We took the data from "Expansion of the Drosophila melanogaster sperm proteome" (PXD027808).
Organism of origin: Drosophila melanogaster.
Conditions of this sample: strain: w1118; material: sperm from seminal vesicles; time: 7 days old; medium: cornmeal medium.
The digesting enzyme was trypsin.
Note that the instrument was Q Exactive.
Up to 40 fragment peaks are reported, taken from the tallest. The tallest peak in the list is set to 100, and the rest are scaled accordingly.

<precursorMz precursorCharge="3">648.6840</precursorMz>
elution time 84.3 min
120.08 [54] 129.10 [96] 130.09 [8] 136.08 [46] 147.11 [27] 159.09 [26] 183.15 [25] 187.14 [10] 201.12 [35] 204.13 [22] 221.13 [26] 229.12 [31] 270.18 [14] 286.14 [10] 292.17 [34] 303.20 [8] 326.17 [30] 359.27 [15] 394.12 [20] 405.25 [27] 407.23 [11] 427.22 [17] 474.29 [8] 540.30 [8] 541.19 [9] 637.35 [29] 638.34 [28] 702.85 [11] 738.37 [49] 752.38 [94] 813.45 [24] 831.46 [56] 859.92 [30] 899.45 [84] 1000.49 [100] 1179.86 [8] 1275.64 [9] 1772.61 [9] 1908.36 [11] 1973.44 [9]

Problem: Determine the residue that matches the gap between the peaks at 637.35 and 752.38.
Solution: gap=115.03; residue=aspartate (D); residue mass=115.03

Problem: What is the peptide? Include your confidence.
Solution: YKIPIDTLTFDYDVLK (prob. 0.99)

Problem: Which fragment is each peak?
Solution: 120.08 = F immonium, 129.10 = y1-H2O, 130.09 = y1-NH3, 136.08 = Y immonium, 147.11 = y1, 201.12 = ID-CO internal, 229.12 = ID internal, 292.17 = b2, 326.17 = PID internal, 359.27 = y3, 394.12 = DYD internal, 405.25 = b3, 407.23 = b7-H2O^2+, 427.22 = PIDT internal, 474.29 = y4, 540.30 = PIDTL internal, 541.19 = FDYD internal, 637.35 = y5, 752.38 = y6, 813.45 = b7-H2O, 831.46 = b7, 899.45 = y7, 1000.49 = y8